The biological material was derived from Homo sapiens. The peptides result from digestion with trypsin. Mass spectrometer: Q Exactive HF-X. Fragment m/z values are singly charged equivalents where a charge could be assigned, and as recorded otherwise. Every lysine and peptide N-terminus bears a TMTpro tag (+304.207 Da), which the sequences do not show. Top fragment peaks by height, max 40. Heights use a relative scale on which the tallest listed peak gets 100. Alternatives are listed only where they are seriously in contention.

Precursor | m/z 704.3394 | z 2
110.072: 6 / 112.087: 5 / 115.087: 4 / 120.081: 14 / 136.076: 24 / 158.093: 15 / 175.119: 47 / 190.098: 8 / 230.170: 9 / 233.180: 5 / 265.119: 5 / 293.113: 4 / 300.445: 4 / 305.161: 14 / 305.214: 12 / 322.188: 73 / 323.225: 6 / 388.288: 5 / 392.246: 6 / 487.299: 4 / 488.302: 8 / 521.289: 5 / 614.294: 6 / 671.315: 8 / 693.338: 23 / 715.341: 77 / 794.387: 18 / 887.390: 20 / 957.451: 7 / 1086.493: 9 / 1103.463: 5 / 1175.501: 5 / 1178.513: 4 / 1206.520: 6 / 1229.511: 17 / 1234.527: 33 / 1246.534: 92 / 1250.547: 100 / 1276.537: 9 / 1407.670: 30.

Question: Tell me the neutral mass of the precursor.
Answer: A neutral mass of 1406.664 Da follows from (m/z − 1.00728) × 2.

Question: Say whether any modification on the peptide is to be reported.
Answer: No, none to report.

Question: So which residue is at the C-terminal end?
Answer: Arginine, written R.

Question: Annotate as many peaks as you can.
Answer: Imm-R-NH3 (112.087), Imm-F (120.081), Imm-Y (136.076), y1-NH3 (158.093), y1 (175.119), int(TY) (265.119), int(YE) (293.113), y2-NH3 (305.161), tag ion (305.214), y2 (322.188), b1 (392.246), b2 (521.289), y4 (614.294), b4 (693.338), y5 (715.341), b5 (794.387), y7 (887.390), b6 (957.451), b7 (1086.493), prec (1407.670)

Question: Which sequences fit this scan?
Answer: SEGDTYEFR
Reliability: 0.99
Alternative assignments: none found